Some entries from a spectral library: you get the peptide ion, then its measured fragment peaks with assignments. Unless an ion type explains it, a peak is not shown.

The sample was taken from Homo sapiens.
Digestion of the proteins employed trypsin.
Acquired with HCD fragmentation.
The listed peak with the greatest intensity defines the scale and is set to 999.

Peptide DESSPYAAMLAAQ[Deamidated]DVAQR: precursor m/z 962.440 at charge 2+
136.076 100 Y immonium
175.118 114 y1
217.081 124 a2
233.128 158 int PY-CO
245.076 283 b2
261.122 165 int PY
303.177 85 y2
314.097 213 b3-H2O
332.108 63 b3
332.159 253 int PYA
348.155 67 int SPY
374.213 201 y3
401.130 196 b4-H2O
403.196 157 int PYAA
473.282 267 y4
534.235 135 int PYAAM
717.353 292 y6
732.281 64 b7-H2O
750.294 94 b7
753.372 325 y14++
788.389 706 y7
803.323 83 b8-H2O
821.336 83 b8
859.425 999 y8
952.373 98 b9
972.510 660 y9
1103.549 638 y10
1174.588 723 y11
1245.624 327 y12
1408.687 93 y13
1505.740 329 y14
Conf.: secure, 99%

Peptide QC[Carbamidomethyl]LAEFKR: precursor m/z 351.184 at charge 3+
101.072 131 a1
102.055 203 E immonium
112.087 108 R-NH3 immonium
120.081 451 F immonium
158.092 162 y1-NH3
175.119 999 y1
225.645 332 y3++
271.085 114 b2-H2O
272.069 259 b2-NH3
281.161 260 y4-H2O++
303.214 253 y2
325.685 463 y5++
345.179 252 precursor-H2O+++
382.227 184 y6++
384.170 171 b3-H2O
450.283 449 y3
455.206 159 b4-H2O
579.325 312 y4
650.362 302 y5
Conf.: secure, 99%